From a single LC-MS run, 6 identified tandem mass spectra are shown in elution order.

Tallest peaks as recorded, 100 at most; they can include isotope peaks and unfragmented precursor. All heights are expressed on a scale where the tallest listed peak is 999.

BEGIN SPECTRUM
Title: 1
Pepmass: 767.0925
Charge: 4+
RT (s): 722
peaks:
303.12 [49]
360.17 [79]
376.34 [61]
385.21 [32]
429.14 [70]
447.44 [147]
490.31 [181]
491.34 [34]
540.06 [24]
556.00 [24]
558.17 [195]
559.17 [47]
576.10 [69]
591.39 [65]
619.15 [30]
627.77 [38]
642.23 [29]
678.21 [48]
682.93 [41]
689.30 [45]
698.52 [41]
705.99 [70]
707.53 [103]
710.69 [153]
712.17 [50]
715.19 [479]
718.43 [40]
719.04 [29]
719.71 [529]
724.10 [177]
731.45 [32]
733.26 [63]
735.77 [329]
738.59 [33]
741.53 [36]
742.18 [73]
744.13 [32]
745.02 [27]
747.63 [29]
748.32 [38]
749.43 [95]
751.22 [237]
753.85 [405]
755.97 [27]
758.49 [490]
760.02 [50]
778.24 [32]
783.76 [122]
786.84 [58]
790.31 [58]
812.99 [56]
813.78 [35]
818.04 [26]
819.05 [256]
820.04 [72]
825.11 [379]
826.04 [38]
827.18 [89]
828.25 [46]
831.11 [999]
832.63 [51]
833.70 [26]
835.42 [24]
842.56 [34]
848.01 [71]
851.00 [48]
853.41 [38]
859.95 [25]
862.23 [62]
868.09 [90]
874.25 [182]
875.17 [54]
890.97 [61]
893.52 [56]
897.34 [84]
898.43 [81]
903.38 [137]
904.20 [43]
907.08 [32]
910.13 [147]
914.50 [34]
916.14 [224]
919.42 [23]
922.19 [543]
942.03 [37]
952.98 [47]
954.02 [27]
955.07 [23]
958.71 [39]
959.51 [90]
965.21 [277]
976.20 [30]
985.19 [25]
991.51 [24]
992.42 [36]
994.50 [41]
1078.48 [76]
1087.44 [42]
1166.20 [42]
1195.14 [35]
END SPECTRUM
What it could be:
* (ac)-MEGSEPVAAHQGEEASC(cam)SSWGTGSTNK(tmt) | very strong
Mods: acetylation on the N-terminus, carbamidomethylation on C17 and a TMT 6/10/11-plex tag on K27 | Mass error: +2.2 ppm
Ions assigned:
mz,ion
447.44,b(4)
490.31,y(2)
491.34,y(2) isotope
707.53,y(11) 2+
735.77,y(5)
751.22,y(12) 2+
783.76,b(15) 2+
827.18,b(16) 2+
831.11,y(22) 3+
914.50,b(9)
922.19,y(25) 3+
965.21,y(26) 3+

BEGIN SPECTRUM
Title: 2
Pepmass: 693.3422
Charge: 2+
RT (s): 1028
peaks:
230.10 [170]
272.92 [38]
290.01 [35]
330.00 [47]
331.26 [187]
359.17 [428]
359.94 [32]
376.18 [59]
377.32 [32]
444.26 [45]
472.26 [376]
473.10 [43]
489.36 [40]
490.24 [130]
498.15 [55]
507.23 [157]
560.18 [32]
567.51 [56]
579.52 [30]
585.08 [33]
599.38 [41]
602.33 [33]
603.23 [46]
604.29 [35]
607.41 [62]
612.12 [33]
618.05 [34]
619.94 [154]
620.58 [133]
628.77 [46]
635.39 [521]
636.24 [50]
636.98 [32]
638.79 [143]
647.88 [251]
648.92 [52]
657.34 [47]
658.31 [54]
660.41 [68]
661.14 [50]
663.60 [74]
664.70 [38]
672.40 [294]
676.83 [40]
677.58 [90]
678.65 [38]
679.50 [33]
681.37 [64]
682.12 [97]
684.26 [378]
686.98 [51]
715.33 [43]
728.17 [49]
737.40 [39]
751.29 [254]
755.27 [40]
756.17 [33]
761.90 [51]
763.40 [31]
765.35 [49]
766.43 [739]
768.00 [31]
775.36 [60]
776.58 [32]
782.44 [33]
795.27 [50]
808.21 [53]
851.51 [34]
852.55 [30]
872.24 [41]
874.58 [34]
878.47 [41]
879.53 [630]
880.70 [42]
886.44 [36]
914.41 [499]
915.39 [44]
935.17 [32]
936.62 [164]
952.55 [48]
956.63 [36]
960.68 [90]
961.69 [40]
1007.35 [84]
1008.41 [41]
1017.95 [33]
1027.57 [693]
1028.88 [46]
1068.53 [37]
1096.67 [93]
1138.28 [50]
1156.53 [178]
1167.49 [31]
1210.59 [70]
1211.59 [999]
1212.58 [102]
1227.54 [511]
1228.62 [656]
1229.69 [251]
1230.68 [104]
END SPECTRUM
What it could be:
* (tmt)-ELYMIGC(cam)DR | very strong
Mods: a TMT 6/10/11-plex tag on the N-terminus and carbamidomethylation on C7 | Mass error: +1.2 ppm
Ions assigned:
mz,ion
331.26,a(1)
359.17,b(1)
444.26,a(2)
472.26,b(2)
473.10,b(2) isotope
490.24,y(4)-NH3
507.23,y(4)
602.33,y(5)-H2O
607.41,a(3)
620.58,y(5)
635.39,b(3)
636.24,b(3) isotope
684.26,parent-H2O 2+
751.29,y(6)
766.43,b(4)
879.53,b(5)
880.70,b(5) isotope
914.41,y(7)
915.39,y(7) isotope
936.62,b(6)
1027.57,y(8)
1096.67,b(7)
1211.59,b(8)
1212.58,b(8) isotope

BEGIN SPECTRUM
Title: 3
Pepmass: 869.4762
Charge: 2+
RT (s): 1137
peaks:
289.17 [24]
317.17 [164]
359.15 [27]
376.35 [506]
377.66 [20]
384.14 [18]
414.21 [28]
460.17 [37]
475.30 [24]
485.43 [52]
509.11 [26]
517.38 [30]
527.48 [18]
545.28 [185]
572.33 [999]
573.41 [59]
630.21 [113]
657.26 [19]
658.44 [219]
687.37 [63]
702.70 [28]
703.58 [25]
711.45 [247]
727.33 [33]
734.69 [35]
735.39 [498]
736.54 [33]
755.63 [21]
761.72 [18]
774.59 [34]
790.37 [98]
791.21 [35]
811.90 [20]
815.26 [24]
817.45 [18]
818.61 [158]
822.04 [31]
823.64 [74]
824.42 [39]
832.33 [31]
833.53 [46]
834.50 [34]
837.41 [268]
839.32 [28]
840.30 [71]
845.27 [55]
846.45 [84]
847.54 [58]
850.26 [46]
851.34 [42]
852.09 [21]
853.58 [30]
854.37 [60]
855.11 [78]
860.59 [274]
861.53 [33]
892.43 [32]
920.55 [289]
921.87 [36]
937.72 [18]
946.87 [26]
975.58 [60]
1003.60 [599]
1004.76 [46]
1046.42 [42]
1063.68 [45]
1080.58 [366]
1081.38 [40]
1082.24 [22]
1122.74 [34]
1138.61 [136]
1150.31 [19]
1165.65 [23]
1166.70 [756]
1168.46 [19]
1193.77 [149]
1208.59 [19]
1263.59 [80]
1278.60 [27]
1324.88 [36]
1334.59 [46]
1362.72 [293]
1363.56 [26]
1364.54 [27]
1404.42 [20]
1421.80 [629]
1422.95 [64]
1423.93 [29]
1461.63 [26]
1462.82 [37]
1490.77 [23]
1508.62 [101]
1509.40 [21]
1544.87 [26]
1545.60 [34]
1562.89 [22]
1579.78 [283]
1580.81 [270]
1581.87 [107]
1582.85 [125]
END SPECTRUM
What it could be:
* (tmt)-SPMLC(cam)GQYPVK(tmt) | very strong
Mods: a TMT 6/10/11-plex tag on the N-terminus, carbamidomethylation on C5 and a TMT 6/10/11-plex tag on K11 | Mass error: +1.1 ppm
Ions assigned:
mz,ion
289.17,a(1)
317.17,b(1)
376.35,y(1)
414.21,b(2)
475.30,y(2)
517.38,a(3)
527.48,b(3)-H2O
545.28,b(3)
572.33,y(3)
573.41,y(3) isotope
658.44,b(4)
711.45,y(10) 2+
735.39,y(4)
736.54,y(4) isotope
790.37,a(5)
818.61,b(5)
846.45,y(5)-NH3
860.59,parent-H2O 2+
920.55,y(6)
975.58,a(7)
1003.60,b(7)
1004.76,b(7) isotope
1063.68,y(7)-NH3
1080.58,y(7)
1081.38,y(7) isotope
1138.61,a(8)
1166.70,b(8)
1193.77,y(8)
1263.59,b(9)
1324.88,y(9)
1362.72,b(10)
1363.56,b(10) isotope
1421.80,y(10)
1422.95,y(10) isotope

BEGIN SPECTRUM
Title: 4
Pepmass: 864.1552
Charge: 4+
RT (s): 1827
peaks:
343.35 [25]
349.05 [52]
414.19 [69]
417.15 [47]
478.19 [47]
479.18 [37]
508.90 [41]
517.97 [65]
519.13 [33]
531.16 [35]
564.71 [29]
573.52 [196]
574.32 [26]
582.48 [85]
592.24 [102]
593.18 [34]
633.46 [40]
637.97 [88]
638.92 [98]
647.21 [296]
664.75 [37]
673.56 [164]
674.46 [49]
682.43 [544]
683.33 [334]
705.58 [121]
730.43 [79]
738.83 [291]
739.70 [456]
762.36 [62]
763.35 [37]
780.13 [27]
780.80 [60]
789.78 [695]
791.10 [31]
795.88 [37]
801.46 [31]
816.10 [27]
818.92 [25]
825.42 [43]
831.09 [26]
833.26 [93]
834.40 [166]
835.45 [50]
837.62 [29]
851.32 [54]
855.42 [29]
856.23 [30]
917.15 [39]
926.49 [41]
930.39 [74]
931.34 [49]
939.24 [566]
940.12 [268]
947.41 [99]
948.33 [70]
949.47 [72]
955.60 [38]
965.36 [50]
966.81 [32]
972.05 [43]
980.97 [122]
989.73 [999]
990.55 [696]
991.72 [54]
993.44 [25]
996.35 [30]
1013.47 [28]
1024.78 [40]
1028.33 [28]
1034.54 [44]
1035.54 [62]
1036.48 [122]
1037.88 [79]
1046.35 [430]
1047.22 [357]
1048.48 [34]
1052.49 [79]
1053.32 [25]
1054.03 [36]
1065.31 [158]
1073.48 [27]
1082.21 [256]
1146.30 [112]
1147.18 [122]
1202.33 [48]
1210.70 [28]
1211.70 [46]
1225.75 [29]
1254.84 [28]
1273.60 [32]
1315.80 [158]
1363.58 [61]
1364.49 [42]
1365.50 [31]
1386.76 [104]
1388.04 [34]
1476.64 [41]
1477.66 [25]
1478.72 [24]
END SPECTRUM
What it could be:
* (tmt)-SMANEANSEEAITPQQSAELASMELNESSR | very strong
Mods: a TMT 6/10/11-plex tag on the N-terminus | Mass error: +1.2 ppm
Ions assigned:
mz,ion
349.05,y(3)
478.19,y(4)
582.48,b(9) 2+
592.24,y(5)
593.18,y(5) isotope
633.46,b(4)
682.43,b(11) 2+
705.58,y(6)
738.83,b(12) 2+
833.26,b(6)
834.40,y(7)
835.45,y(7) isotope
939.24,y(17) 2+
947.41,b(7)
948.33,b(7) isotope
965.36,y(8)
989.73,y(18) 2+
1046.35,y(19) 2+
1052.49,y(9)
1053.32,y(9) isotope
1146.30,y(21) 2+
1210.70,y(22) 2+
1363.58,b(11)
1364.49,b(11) isotope
1476.64,b(12)
1477.66,b(12) isotope

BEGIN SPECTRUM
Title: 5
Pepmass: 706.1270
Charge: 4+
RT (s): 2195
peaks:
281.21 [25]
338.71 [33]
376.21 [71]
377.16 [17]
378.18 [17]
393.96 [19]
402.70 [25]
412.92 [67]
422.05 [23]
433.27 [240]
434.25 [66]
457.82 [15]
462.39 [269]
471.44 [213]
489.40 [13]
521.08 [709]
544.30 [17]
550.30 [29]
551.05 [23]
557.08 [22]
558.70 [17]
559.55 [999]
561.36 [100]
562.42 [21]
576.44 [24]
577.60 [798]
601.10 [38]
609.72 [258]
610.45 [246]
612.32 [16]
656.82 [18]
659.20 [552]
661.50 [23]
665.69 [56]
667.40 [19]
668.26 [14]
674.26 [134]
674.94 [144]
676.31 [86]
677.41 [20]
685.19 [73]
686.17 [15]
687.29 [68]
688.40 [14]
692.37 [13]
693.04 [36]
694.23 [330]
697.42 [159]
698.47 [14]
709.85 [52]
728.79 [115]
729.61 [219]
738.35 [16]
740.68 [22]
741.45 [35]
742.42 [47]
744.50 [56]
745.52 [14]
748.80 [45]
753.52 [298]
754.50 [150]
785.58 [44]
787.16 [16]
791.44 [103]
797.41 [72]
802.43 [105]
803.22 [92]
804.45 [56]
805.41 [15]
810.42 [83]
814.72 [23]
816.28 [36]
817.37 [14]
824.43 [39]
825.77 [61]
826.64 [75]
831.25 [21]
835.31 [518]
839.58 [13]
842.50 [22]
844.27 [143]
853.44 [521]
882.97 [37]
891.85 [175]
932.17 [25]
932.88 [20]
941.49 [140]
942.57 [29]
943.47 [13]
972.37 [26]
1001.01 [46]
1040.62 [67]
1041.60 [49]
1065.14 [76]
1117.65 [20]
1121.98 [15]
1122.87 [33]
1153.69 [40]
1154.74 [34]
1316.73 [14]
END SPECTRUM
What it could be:
* (tmt)-APTIETVVLYTGETPSEQDQGK(tmt) | very strong
Mods: a TMT 6/10/11-plex tag on the N-terminus and a TMT 6/10/11-plex tag on K22 | Mass error: -0.3 ppm
Ions assigned:
mz,ion
376.21,y(1)
377.16,y(1) isotope
433.27,y(2)
434.25,y(2) isotope
471.44,b(7) 2+ or a(3)
521.08,b(8) 2+
559.55,y(8) 2+
561.36,y(3)
562.42,y(3) isotope
577.60,b(9) 2+
609.72,y(9) 2+
659.20,b(10) 2+ or y(4)-NH3
674.26,y(10) 2+
676.31,y(4)
677.41,y(4) isotope
728.79,b(12)-H2O 2+
741.45,b(5)
753.52,y(12) 2+
802.43,b(13) 2+
824.43,b(6)-H2O
835.31,y(13) 2+
842.50,b(6)
844.27,b(14)-H2O 2+
853.44,b(14) 2+
891.85,y(14) 2+
941.49,b(7)
942.57,b(7) isotope
1040.62,b(8)
1041.60,b(8) isotope
1153.69,b(9)
1154.74,b(9) isotope

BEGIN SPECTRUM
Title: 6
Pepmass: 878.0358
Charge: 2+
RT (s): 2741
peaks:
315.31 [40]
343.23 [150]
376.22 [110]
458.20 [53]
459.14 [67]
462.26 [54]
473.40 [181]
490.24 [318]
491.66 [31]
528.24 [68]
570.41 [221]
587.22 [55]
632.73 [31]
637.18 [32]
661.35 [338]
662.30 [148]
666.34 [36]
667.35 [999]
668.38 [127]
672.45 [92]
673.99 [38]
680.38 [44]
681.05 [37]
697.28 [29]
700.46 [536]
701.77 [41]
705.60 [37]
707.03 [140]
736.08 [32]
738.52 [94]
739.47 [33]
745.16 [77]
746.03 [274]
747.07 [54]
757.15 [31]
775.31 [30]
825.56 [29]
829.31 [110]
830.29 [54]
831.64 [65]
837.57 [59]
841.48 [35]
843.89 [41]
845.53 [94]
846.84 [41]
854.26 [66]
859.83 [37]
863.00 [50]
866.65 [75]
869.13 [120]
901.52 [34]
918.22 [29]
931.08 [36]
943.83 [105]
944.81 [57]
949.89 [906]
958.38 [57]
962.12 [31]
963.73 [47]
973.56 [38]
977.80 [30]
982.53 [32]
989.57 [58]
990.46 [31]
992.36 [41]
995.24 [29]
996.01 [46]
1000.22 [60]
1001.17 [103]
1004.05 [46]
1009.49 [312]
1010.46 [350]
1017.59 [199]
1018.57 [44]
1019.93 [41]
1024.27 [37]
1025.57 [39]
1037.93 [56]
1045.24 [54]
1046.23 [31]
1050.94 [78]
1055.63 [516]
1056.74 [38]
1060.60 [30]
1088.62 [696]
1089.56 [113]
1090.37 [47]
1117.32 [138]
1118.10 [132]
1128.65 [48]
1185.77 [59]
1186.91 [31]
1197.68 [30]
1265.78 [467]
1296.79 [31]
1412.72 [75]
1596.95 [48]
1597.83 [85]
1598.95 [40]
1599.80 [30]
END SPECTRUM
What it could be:
* (tmt)-LFPLPGYAPPPK(tmt) | very strong
Mods: a TMT 6/10/11-plex tag on the N-terminus and a TMT 6/10/11-plex tag on K12 | Mass error: +1.9 ppm
Ions assigned:
mz,ion
315.31,a(1)
343.23,b(1)
376.22,y(1)
462.26,a(2)
473.40,y(2)
490.24,b(2)
570.41,y(3)
667.35,y(4)
668.38,y(4) isotope
672.45,a(4)
700.46,b(4)
707.03,y(11) 2+
738.52,y(5)
739.47,y(5) isotope
869.13,parent-H2O 2+
901.52,y(6)
989.57,a(7)
1017.59,b(7)
1018.57,b(7) isotope
1055.63,y(8)
1056.74,y(8) isotope
1060.60,a(8)
1088.62,b(8)
1089.56,b(8) isotope
1185.77,b(9)
1186.91,b(9) isotope
1265.78,y(10)
1412.72,y(11)

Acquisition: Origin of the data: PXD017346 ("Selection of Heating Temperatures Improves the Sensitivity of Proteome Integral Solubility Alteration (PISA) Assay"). The sample analysed here came from Homo sapiens. The study evaluates how the choice of heating temperatures affects the sensitivity of the proteome integral solubility alteration (PISA) thermal shift assay. Human cell line lysate was treated with a ligand (here 10 mM NAD) or control, heated at selected temperatures (52 and 54 °C), and the soluble fractions were compared by TMT-based quantitative proteomics. Sample details: material: cell line lysate. The protein sample was treated with trypsin for digestion. Instrument and fragmentation method: Orbitrap Fusion, CID. Expect fragment mass errors of up to 0.5 m/z.